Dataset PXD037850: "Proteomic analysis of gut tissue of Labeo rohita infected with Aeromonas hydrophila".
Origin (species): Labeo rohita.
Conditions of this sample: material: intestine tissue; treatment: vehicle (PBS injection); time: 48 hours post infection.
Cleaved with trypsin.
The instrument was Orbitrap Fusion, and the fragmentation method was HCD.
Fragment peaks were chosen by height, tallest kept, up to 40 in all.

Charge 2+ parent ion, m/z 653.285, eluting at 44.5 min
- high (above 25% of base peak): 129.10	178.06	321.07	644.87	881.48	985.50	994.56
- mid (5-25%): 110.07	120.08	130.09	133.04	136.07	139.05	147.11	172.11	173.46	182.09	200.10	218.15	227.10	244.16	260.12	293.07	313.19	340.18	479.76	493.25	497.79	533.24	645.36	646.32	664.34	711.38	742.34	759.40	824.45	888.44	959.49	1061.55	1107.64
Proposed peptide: C[Carbamidomethyl]C[Carbamidomethyl]PEIIC[Carbamidomethyl]EPK (99%)
Modifications: carbamidomethylation on C1, carbamidomethylation on C2 and carbamidomethylation on C7
Matched intensity: 42%
Backbone bonds with an ion: 7 of 9
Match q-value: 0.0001
Matched peaks: y1 (147.11); y2 (244.16); y4 (533.24); y5 (646.32); y6 (759.40); y7 (888.44); y8 (985.50); y8^2+ (493.25); b2 (321.07); y1-H2O (129.10); y1-NH3 (130.09); a1 (133.04); a2 (293.07); int(PEI) (340.18); int(PEIIC[Carbamidomethyl]E) (742.34)
Probable second peptide in the scan: QAILGIHNEIAK (2+), giving b2 (200.10); y2 (218.15); b3 (313.19); y6 (711.38); y8 (881.48); y9 (994.56); y10 (1107.64)